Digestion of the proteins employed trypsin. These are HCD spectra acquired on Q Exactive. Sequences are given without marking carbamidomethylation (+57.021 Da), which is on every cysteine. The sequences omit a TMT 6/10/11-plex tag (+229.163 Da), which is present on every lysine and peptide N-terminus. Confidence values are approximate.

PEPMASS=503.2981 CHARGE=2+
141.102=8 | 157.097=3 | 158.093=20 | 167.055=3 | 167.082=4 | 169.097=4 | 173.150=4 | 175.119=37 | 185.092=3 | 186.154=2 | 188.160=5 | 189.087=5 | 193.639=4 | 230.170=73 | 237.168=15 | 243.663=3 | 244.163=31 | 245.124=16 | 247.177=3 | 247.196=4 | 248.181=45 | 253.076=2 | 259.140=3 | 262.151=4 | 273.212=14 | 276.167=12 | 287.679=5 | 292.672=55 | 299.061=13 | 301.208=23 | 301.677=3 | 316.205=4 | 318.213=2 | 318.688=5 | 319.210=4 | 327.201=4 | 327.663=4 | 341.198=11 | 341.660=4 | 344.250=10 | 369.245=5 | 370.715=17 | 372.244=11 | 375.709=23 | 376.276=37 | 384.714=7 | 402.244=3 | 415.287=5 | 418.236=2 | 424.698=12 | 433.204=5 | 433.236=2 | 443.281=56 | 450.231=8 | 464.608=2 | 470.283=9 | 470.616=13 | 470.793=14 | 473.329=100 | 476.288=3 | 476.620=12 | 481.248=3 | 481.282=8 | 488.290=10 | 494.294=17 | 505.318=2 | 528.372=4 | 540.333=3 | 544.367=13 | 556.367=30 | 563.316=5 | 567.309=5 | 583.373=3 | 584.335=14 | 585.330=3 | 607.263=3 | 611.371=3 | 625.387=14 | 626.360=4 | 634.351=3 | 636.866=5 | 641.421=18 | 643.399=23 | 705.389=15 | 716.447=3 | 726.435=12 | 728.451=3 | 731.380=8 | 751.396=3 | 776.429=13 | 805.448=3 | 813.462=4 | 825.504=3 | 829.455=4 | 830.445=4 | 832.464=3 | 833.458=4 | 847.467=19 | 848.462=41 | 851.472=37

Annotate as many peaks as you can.
175.119 = y1 +R, 262.151 = y2 +S, 450.231 = y4 +ST, 563.316 = y5 +I, 634.351 = y6 +A, 705.389 = y7 +A, 301.208 = b1 +A, 372.244 = b2 +A, 443.281 = b3 +A, 556.367 = b4 +I, 643.399 = b5 +S, 158.093 = y1-NH3, 245.124 = y2-NH3, 433.204 = y4-NH3, 625.387 = b5-H2O, 726.435 = b6-H2O, 813.462 = b7-H2O, 273.212 = a1, 344.250 = a2, 415.287 = a3, 528.372 = a4, 494.294 = prec-H2O 2+, 230.170 = cleaved tag

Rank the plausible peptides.
AAAISTSR
Match confidence: almost certain

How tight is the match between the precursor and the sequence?
Compared with the calculated m/z (503.2982), the error amounts to -0.1 ppm.

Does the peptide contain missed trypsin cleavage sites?
Missed sites: 0.